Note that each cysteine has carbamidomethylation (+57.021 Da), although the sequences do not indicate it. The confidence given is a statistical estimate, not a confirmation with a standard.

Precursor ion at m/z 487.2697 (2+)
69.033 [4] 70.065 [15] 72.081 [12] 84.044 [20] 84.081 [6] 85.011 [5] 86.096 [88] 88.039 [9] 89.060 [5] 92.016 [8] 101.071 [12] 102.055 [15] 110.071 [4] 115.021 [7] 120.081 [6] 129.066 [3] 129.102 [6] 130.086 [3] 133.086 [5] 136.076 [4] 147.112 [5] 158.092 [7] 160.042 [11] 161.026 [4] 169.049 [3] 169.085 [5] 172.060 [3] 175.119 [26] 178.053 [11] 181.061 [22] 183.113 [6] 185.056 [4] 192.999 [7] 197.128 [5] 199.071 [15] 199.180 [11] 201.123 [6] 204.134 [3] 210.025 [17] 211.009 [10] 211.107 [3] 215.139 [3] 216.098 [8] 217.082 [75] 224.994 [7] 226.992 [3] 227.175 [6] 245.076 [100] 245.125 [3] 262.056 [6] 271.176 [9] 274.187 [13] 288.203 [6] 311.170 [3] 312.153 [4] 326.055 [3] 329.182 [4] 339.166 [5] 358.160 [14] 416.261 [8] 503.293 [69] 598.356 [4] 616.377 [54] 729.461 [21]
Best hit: DELLSQIR, 0.99
Chemical formula: C41H72N12O15
Organism: Mus musculus
Residues whose order the peaks leave open: D1-E2
Peak assignments:
b2+: 245.076
imm. L/I: 86.096
a2+: 217.082
y4+: 503.293
y5+: 616.377
y1+: 175.119
y6+: 729.461
imm. E-H2O: 84.044
imm. E: 102.055
b3+: 358.160
imm. Q: 101.071
LL-CO internal: 199.180
y2-NH3+: 271.176
a1+: 88.039
SQ internal: 216.098
y3+: 416.261
y1-NH3+: 158.092
LS-H2O internal: 183.113
LS internal: 201.123
y2+: 288.203
LL internal: 227.175
LSQ internal: 329.182
LSQ-H2O internal: 311.170

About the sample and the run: Taxon: Mus musculus. Conditions of this sample: strain: C57BL/6J; material: testis; time: 8 weeks of age; extract: calmodulin immunoprecipitation eluate. The digest was prepared with trypsin. Spectra from Q Exactive HF. Note that fragments of known charge are reported as if singly charged.